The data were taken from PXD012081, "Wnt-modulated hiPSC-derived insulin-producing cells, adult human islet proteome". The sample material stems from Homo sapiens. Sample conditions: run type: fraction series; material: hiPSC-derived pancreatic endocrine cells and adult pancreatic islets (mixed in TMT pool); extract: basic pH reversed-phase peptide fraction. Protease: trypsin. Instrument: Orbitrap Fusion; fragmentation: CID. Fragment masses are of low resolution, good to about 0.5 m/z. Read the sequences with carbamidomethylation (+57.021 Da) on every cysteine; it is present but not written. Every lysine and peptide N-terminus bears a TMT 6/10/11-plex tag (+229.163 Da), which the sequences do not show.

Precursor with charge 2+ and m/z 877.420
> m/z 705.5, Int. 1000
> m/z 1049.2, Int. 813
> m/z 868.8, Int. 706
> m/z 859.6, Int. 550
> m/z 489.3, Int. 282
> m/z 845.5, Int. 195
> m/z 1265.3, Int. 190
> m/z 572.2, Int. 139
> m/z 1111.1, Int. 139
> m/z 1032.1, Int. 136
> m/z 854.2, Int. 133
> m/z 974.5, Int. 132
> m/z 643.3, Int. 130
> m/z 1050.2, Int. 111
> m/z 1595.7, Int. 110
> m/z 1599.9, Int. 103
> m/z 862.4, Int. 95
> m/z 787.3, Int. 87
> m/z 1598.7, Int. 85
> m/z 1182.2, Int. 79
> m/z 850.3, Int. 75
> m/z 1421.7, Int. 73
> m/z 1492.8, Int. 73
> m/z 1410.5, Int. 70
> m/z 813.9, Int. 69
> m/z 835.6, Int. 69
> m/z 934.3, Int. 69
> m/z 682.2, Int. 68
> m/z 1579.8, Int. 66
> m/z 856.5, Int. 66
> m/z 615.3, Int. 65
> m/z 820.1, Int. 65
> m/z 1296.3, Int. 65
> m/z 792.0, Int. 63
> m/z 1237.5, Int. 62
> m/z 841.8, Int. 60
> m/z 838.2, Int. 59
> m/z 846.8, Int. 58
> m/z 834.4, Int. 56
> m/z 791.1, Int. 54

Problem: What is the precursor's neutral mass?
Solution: It comes to 1752.825 Da, via (m/z − 1.00728) × 2.

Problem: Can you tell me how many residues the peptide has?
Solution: 15 residues in total.

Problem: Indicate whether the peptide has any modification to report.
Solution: None.

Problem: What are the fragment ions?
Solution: 489.3 y5; 820.1 y8; 1111.1 y11; 1410.5 y14; 572.2 b3; 643.3 b4; 787.3 b6; 934.3 b7; 1049.2 b8; 1265.3 b10; 1421.7 b12; 1492.8 b13; 1579.8 b14; 682.2 b5-H2O; 615.3 a4; 1237.5 a10; 705.5 y7 or y14²⁺; 868.8 precursor-H2O²⁺; 1050.2 b8 isotope

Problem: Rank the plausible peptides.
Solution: NNNAGSFDSEGVASR
Match confidence: 0.99

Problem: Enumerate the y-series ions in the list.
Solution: y5, y8, y11 and y14.

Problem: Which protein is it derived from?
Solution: Protein cordon-bleu (COBL, O75128), residues 561 to 575.

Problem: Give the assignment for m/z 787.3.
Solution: Ion b6 is the peak at m/z 787.3: the first 6 residues (NNNAGS), charge 1+.

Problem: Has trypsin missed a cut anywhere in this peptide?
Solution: None.